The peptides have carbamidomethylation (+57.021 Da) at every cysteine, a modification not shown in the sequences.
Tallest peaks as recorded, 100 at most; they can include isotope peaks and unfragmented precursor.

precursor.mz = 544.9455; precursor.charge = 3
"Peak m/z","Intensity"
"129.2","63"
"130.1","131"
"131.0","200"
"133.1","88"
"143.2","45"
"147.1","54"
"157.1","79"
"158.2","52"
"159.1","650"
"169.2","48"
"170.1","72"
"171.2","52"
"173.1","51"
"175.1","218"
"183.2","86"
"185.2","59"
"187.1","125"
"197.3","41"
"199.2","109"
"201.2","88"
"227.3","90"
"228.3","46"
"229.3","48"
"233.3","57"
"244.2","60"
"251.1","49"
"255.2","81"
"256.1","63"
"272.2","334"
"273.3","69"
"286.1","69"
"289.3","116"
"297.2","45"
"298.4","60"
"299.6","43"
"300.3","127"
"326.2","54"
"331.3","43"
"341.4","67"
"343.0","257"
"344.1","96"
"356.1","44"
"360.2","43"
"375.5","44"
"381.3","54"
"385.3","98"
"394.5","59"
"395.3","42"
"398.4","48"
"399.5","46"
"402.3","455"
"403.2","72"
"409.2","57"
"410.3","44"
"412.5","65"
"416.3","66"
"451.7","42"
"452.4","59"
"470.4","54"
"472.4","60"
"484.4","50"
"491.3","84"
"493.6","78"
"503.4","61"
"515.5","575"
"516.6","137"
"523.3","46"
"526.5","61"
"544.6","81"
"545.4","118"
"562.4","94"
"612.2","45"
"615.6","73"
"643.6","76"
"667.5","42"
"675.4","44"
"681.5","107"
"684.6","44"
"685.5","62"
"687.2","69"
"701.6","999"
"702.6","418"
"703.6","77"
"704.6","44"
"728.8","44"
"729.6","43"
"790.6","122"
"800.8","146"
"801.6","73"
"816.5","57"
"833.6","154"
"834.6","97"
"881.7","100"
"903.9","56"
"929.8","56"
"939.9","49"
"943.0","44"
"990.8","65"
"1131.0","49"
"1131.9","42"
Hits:
1) SALACSNEVWLLNR (confidence 0.99)
Mods: only the fixed ones | Chemical formula: C70H113N21O22S | Theoretical neutral mass: 1631.8090 Da | Bond coverage: 8 of 13
Explained peaks:
131.0  a2
175.1  y1
244.2  a3
272.2  b3
289.3  y2
385.3  y3-NH3
402.3  y3
403.2  y3 13C
503.4  b5
515.5  y4
516.6  y4 13C
562.4  a6
681.5  y11^2+
701.6  y5
702.6  y5 13C
800.8  y6
801.6  y6 13C
833.6  b8
834.6  b8 13C

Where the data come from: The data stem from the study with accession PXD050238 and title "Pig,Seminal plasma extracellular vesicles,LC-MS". The biological material was derived from Sus scrofa domesticus. Extracellular vesicles isolated from seminal plasma by differential ultracentrifugation and 0.22 µm filtration; lysed in 8 M urea, reduced, alkylated, trypsin-digested by FASP; C18 nano-LC with 12-step separation on Orbitrap Fusion, data-dependent MS/MS. The sample: strain: Yorkshire; material: seminal plasma extracellular vesicles; extract: ultracentrifugation-isolated vesicles, urea lysis, FASP trypsin digest. The digestion used trypsin. The measurements used Orbitrap Fusion as the mass spectrometer and HCD for fragmentation. MS2 resolution: low (0.5 m/z tolerance).